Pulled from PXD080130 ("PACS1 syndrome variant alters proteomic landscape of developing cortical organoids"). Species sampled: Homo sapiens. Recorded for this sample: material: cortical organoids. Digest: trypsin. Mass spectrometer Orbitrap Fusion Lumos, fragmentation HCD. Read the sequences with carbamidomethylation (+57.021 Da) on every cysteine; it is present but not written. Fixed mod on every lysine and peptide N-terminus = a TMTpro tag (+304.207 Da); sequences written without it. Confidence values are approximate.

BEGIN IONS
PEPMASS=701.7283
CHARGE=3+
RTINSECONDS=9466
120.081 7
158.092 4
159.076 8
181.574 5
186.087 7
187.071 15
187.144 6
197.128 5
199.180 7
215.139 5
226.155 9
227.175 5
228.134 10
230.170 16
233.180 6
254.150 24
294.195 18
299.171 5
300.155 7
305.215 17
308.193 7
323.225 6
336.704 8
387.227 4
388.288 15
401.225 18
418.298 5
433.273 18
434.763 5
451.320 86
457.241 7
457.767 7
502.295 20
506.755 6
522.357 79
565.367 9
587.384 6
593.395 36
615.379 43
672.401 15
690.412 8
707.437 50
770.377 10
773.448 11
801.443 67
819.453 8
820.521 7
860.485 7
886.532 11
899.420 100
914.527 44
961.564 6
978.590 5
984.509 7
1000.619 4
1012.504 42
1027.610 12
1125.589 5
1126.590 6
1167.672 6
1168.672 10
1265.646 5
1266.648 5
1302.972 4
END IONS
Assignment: QS[+79.9663]LGELIGTLNAAK, 0.99
Modifications: phosphorylation on S2 | Molecular formula: C77[13C]14H158N19[15N]4O30P | Calculated mass: 2102.1634 Da | Error: -0.1 ppm | Backbone bonds with an ion: 10 of 13 | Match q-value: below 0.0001 | Source protein: Triosephosphate isomerase (TPI1, P60174) | Location: 20-33 | Organism: Homo sapiens | Neutral mass: 2102.163 Da | Order not shown by the fragments: S2-G4, G8-T9
Fragment assignments:
m/z 158.092: internal NA-CO
m/z 159.076: internal GT
m/z 186.087: internal NA
m/z 187.071: internal GE
m/z 187.144: internal TL-CO
m/z 197.128: internal TL-H2O
m/z 199.180: internal LI-CO
m/z 215.139: internal TL
m/z 227.175: internal LI
m/z 228.134: internal LN
m/z 299.171: internal LNA
m/z 300.155: internal LGE
m/z 305.215: cleaved tag
m/z 433.273: b1
m/z 451.320: y1
m/z 502.295: b2-H3PO4
m/z 522.357: y2
m/z 593.395: y3
m/z 615.379: b3-H3PO4
m/z 672.401: b4-H3PO4
m/z 690.412: y4-NH3
m/z 707.437: y4
m/z 770.377: b4
m/z 801.443: b5-H3PO4
m/z 820.521: y5
m/z 899.420: b5
m/z 914.527: b6-H3PO4
m/z 961.564: y7-NH3
m/z 978.590: y7
m/z 984.509: a6
m/z 1012.504: b6
m/z 1027.610: b7-H3PO4
m/z 1125.589: b7
m/z 1126.590: b7 isotope
m/z 1265.646: b9-H2O
m/z 1266.648: b9-H2O isotope